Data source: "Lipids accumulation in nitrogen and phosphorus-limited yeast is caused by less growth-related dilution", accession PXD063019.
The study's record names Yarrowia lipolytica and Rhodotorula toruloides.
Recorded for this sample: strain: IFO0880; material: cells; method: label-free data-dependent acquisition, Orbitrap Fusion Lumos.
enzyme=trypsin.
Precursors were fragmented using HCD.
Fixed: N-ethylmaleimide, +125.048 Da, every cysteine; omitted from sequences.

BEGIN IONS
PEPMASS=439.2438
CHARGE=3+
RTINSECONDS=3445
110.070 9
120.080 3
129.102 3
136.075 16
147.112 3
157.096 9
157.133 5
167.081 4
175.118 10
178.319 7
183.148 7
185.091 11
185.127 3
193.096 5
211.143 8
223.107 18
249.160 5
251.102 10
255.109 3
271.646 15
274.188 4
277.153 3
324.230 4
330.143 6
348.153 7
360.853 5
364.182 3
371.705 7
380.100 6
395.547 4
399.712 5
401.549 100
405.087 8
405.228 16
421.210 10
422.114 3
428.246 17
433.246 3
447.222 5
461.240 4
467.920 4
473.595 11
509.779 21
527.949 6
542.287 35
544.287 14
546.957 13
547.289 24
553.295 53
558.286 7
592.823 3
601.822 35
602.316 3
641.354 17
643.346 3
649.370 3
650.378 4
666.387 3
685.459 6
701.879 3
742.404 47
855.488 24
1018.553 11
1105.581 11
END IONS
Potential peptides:
1. LPSYLTVHMVR (almost certain)
Mods: none | Elemental formula: C60H98N16O15S | Monoisotopic mass: 1314.7118 Da | Error: -1.7 ppm | Explained intensity: 76% | Backbone bonds with an ion: 10 of 10 | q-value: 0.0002
Annotation: 110.070 = imm. H, 136.075 = imm. Y, 157.096 = internal PS-CO, 167.081 = internal PS-H2O, 175.118 = y1, 183.148 = a2, 185.091 = internal PS, 211.143 = b2, 223.107 = internal SY-CO, 249.160 = internal YL-CO, 251.102 = internal SY, 271.646 = y4++, 274.188 = y2, 277.153 = internal YL, 330.143 = internal PSY-H2O, 348.153 = internal PSY, 371.705 = y6++, 401.549 = y10+++, 405.228 = y3, 428.246 = y7++, 433.246 = p-H2O+++, 461.240 = b4, 509.779 = y8++, 542.287 = y4, 544.287 = y9-H2O++, 553.295 = y9++, 592.823 = y10-H2O++, 601.822 = y10++, 641.354 = y5, 742.404 = y6, 855.488 = y7, 1018.553 = y8, 1105.581 = y9